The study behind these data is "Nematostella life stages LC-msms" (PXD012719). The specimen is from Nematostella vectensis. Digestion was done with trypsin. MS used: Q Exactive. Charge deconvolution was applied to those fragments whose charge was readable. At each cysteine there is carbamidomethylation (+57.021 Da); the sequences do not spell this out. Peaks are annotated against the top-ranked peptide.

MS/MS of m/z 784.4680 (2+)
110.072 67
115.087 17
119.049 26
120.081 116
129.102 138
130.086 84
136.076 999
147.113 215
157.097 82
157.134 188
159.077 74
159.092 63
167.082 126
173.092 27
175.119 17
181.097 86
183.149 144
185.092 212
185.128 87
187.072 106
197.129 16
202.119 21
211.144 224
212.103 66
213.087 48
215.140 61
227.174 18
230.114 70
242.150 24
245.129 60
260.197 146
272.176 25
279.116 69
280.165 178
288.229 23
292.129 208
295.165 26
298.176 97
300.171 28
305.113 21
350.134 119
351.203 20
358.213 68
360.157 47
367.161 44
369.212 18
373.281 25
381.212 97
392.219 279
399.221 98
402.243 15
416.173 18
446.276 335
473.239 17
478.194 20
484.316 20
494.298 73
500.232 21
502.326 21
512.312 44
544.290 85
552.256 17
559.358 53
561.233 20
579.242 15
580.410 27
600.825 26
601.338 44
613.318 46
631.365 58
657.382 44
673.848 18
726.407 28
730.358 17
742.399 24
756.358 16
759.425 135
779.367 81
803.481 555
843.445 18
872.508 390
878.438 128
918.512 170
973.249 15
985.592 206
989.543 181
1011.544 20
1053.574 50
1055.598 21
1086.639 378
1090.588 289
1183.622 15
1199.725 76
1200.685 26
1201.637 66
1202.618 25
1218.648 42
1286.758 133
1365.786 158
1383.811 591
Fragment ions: {"y1": 147.113, "y2": 260.197, "y3": 373.281, "y4": 502.326, "y5": 631.365, "y6": 759.425, "y7": 872.508, "y8": 985.592, "y9": 1086.639, "y10": 1199.725, "y11": 1286.758, "y12": 1383.811, "b2": 185.128, "b4": 369.212, "y1-H2O": 129.102, "y1-NH3": 130.086, "y4-H2O": 484.316, "y6-NH3": 742.399, "b4-H2O": 351.203, "a2": 157.134, "int(LPS-H2O)": 280.165, "int(LPS)": 298.176, "int(PSLT)": 399.221, "int(IQEE)": 500.232}
Rank 1: ALPSLTIIQEELLK (0.99)
Monoisotopic mass: 1566.9233 Da
Precursor mass error: -1.2 ppm
Share of listed intensity explained: 33%
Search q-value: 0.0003
From protein: RRM domain-containing protein (NEMVEDRAFT_v1g89765, A7RQK4)
Protein positions: 8-21
Taxon: Nematostella vectensis
Neutral mass: 1566.921 Da
Stretches of unproven order: A1-L2